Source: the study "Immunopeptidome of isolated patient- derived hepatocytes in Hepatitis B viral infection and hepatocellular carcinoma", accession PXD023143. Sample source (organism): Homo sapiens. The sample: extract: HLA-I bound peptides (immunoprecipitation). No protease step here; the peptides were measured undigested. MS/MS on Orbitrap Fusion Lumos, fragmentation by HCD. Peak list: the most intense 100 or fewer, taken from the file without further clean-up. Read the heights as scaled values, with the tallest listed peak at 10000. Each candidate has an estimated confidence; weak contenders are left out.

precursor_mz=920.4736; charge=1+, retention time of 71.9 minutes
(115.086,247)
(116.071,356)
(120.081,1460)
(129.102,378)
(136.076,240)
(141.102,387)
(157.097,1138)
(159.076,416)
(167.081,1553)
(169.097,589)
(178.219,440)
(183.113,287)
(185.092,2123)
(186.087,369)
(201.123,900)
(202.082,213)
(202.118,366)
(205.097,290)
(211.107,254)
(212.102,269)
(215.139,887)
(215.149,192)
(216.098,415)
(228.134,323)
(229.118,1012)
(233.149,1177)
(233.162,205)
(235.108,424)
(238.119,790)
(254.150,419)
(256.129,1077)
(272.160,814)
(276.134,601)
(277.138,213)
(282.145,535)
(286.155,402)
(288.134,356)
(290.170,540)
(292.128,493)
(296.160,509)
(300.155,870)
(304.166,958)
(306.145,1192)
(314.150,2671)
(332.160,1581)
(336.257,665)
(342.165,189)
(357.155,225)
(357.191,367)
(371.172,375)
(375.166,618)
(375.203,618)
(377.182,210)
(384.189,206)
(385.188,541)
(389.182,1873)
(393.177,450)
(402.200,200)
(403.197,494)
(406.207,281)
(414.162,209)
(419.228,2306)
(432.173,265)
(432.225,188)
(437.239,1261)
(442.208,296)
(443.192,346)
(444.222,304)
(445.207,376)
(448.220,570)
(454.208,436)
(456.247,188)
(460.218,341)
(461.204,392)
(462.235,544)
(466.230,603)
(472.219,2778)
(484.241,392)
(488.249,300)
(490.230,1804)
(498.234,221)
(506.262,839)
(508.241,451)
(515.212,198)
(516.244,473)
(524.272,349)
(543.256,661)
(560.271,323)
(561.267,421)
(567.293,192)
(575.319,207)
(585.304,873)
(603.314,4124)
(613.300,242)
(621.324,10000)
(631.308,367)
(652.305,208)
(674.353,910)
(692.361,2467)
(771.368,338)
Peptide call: EVAPSFGTL [firm, 99%]
Mods: none
Formula: C42H65N9O14
Theoretical neutral mass: 919.4651 Da
Precursor mass error: +1.3 ppm
Cleavages seen: 6 of 8
Residues the ladder does not order: E1-V2, T8-L9
Peak labels: {"120.081": "imm. F", "141.102": "int. AP-CO", "157.097": "int. PS-CO", "159.076": "int. GT", "167.081": "int. PS-H2O", "169.097": "int. AP", "185.092": "int. PS", "201.123": "a2", "205.097": "int. FG", "215.139": "y2-H2O", "229.118": "b2", "233.149": "y2", "235.108": "int. SF", "238.119": "int. APS-H2O", "256.129": "int. APS", "272.160": "a3", "288.134": "int. FGT-H2O", "290.170": "y3", "292.128": "int. SFG", "300.155": "b3", "306.145": "int. FGT", "314.150": "int. PSF-H2O", "332.160": "int. PSF", "389.182": "int. PSFG", "393.177": "int. SFGT", "403.197": "int. APSF", "419.228": "y4-H2O", "437.239": "y4", "456.247": "a5", "466.230": "b5-H2O", "484.241": "b5", "490.230": "int. PSFGT", "506.262": "y5-H2O", "524.272": "y5", "603.314": "y6-H2O", "613.300": "b6-H2O", "621.324": "y6", "631.308": "b6", "674.353": "y7-H2O", "692.361": "y7", "771.368": "b8-H2O"}